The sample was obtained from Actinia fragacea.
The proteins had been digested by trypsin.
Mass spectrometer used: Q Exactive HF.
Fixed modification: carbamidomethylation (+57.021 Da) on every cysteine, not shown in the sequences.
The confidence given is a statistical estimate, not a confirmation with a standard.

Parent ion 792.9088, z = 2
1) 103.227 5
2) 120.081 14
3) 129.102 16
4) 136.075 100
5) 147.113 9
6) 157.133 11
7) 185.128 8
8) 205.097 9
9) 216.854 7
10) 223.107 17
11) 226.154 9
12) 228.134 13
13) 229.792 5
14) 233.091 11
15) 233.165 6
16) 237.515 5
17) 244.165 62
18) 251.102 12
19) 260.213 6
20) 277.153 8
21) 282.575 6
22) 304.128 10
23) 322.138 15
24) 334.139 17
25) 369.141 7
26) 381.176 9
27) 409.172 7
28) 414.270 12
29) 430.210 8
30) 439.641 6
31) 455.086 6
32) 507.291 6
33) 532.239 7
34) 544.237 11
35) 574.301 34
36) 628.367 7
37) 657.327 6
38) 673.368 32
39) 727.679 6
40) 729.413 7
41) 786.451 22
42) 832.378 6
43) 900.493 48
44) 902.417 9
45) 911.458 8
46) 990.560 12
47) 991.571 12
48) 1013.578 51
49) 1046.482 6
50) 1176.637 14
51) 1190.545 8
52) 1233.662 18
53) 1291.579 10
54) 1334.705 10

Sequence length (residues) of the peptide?
It has 14 residues.

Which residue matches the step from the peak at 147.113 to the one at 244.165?
The gap equals 97.052 and corresponds to proline (P), which has a residue mass of 97.053.

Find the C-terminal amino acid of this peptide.
K = lysine.

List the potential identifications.
YSTGYLNLVCGLPK
Estimated confidence: 99%

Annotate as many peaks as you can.
- y1, 147.113
- y2, 244.165
- y4, 414.270
- y5, 574.301
- y6, 673.368
- y7, 786.451
- y8, 900.493
- y9, 1013.578
- y9++, 507.291
- y10, 1176.637
- y11, 1233.662
- y12, 1334.705
- b2, 251.102
- b4, 409.172
- y1-H2O, 129.102
- y2-H2O, 226.154
- b2-H2O, 233.091
- b3-H2O, 334.139
- a2, 223.107
- a4, 381.176
- int LN, 228.134
- int YL, 277.153
- int TGY-H2O, 304.128
- int TGY, 322.138
- int LVCG, 430.210
- Y immonium, 136.075